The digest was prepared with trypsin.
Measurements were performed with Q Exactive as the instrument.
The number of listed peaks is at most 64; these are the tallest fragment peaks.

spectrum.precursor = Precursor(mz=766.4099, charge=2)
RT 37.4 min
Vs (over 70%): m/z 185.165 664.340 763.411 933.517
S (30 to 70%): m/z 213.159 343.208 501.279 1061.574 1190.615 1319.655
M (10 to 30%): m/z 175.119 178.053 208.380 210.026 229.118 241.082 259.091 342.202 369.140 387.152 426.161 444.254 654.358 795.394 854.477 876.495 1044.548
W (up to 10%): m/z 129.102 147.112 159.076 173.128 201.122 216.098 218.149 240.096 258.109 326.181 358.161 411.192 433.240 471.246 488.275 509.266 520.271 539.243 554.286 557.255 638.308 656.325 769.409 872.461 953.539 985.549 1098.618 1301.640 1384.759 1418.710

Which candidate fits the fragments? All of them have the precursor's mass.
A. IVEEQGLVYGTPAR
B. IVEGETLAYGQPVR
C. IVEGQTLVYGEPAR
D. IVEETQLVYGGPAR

A, that is, IVEEQGLVYGTPAR. Count of matched b and y ions: 17 for A, 6 for B, 7 for C and 9 for D.

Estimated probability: 0.99
Peaks accounted for: 159.076 [int. GT], 175.119 [y1+], 185.165 [a2+], 201.122 [int. VE-CO], 213.159 [b2+], 229.118 [int. VE], 240.096 [int. EQ-H2O], 241.082 [int. EE-H2O], 258.109 [int. EQ], 259.091 [int. EE], 326.181 [y3-NH3+], 342.202 [b3+], 343.208 [y3+], 358.161 [int. VEE], 369.140 [int. EEQ-H2O], 387.152 [int. EEQ], 444.254 [y4+], 471.246 [b4+], 501.279 [y5+], 638.308 [b6-H2O+], 656.325 [b6+], 664.340 [y6+], 763.411 [y7+], 769.409 [b7+], 876.495 [y8+], 933.517 [y9+], 1044.548 [y10-NH3+], 1061.574 [y10+], 1190.615 [y11+], 1301.640 [y12-H2O+], 1319.655 [y12+], 1418.710 [y13+]